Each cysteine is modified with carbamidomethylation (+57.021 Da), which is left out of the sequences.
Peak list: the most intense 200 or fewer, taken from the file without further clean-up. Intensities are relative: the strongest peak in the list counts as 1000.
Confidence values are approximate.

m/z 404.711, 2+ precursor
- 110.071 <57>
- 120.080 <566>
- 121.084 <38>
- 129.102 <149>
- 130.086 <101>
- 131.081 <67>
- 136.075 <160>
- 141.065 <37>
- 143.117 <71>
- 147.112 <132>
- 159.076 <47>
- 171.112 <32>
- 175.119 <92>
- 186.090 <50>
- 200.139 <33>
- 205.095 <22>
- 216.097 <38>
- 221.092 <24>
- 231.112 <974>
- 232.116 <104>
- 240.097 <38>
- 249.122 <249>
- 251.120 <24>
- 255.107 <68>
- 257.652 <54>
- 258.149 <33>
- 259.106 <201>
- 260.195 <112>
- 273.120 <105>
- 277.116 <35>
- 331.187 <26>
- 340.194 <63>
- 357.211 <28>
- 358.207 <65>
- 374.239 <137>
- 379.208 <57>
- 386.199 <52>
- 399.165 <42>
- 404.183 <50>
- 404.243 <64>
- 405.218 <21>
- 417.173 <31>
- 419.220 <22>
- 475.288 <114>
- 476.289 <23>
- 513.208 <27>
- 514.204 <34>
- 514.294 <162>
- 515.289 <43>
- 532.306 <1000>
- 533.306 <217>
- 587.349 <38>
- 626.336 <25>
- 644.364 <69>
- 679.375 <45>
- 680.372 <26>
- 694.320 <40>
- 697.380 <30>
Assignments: 147.112 -> y1 +K, 260.195 -> y2 +I, 374.239 -> y3 +N, 475.288 -> y4 +T, 532.306 -> y5 +G, 679.375 -> y6 +F, 340.194 -> y6 2+, 277.116 -> b2 +EF, 129.102 -> y1-H2O, 130.086 -> y1-NH3, 357.211 -> y3-NH3, 514.294 -> y5-H2O, 257.652 -> y5-H2O 2+, 331.187 -> y6-H2O 2+, 259.106 -> b2-H2O, 417.173 -> b4-H2O, 249.122 -> a2, 131.081 -> int. GT-CO, 141.065 -> int. GT-H2O, 159.076 -> int. GT, 205.095 -> int. FG, 216.097 -> int. TN, 255.107 -> int. GTN-H2O, 273.120 -> int. GTN, 386.199 -> int. GTNI, 120.080 -> imm(F), 121.084 -> imm(F) M+1, 476.289 -> y4 M+1, 533.306 -> y5 M+1, 680.372 -> y6 M+1
Candidate: EFGTNIK 0.99
PTMs: none
Elemental formula: C36H57N9O12
Calculated mass: 807.4127 Da
Intensity explained: 63%
Bonds covered: 6 of 6
Measured neutral mass: 807.407 Da
Order not shown by the fragments: none

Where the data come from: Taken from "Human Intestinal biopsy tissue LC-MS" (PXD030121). The sample material stems from Homo sapiens. The digestion used trypsin. MS2 spectra: HCD, acquired on Orbitrap Exploris 480.